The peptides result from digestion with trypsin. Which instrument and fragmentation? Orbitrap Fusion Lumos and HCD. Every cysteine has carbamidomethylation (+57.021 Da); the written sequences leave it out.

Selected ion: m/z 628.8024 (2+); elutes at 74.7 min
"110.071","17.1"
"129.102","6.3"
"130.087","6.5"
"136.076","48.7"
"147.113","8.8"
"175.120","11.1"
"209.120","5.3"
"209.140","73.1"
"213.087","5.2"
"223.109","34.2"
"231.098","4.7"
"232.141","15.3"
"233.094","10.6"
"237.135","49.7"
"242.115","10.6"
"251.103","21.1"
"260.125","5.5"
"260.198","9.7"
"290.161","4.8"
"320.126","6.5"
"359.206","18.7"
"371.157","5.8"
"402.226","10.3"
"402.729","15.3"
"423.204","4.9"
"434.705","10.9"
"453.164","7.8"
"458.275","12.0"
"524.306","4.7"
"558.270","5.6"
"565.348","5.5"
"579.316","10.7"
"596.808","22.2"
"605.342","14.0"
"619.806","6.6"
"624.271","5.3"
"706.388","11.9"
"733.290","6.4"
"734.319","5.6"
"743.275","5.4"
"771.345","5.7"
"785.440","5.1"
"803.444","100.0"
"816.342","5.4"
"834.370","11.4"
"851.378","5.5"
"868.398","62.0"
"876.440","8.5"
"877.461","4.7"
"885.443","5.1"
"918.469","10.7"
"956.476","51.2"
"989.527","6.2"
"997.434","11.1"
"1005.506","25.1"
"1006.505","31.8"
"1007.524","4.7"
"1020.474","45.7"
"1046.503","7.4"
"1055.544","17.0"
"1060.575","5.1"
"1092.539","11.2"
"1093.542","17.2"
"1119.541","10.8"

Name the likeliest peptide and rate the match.
HVADYM[+15.9949]TYLK
Estimated probability: 90%
Next best: none

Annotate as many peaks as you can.
immonium H (110.071), y1-H2O (129.102), y1-NH3 (130.087), immonium Y (136.076), y1 (147.113), a2 (209.140), b2 (237.135), y2 (260.198), b3-H2O (290.161), b4 (423.204), y4 (524.306), precursor-CH4SO(2+) (596.808), precursor-H2O(2+) (619.806), b6 (733.290), b7-H2O (816.342), y7-CH4SO (885.443), y8-CH4SO (956.476), y8 (1020.474), b9-CH4SO (1046.503), y9-CH4SO (1055.544), y9 (1119.541)
Another precursor seems to contribute: YSSDPTFVSPR/2 at m/z 628.30, with y1 (175.120), b2 (251.103), y3 (359.206), b4 (453.164), y4 (458.275), y5 (605.342), y6 (706.388), y7 (803.444), y8 (918.469), y9 (1005.506), y10 (1092.539)